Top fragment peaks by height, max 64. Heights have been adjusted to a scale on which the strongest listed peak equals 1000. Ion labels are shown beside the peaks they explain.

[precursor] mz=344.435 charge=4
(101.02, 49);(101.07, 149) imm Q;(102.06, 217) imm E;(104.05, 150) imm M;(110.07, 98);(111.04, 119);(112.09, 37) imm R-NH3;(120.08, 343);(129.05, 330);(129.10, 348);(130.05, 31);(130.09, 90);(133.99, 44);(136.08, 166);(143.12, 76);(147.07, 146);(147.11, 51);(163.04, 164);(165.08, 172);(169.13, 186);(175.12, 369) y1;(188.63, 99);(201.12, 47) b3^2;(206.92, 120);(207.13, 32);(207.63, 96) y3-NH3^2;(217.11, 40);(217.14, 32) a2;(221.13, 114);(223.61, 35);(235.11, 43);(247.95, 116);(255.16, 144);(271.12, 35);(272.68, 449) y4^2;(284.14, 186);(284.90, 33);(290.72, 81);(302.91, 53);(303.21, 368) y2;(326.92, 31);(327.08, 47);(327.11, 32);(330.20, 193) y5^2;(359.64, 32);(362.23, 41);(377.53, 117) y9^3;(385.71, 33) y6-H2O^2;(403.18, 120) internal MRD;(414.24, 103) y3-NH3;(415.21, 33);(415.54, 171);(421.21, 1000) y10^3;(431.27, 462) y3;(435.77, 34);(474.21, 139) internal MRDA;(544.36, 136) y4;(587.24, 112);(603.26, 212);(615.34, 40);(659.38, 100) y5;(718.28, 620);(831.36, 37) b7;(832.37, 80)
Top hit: LMRDAEDLQKR, 99%
Modifications: none | Molecular formula: C56H99N19O19S | Theoretical neutral mass: 1373.7085 Da | Explained intensity: 46% | Backbone bonds with an ion: 8 of 10 | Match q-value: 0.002 | Source protein: Apolipoprotein E (Apoe, P08226) | Position in protein: 158-168 | Taxon: Mus musculus | Neutral mass: 1373.711 Da

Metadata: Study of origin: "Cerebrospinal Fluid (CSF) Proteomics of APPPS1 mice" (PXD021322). Species of origin: Mus musculus. Experimental condition: material: cerebrospinal fluid; time: adult. Digestion protease: trypsin. Acquisition details: instrument Q Exactive, fragmentation HCD.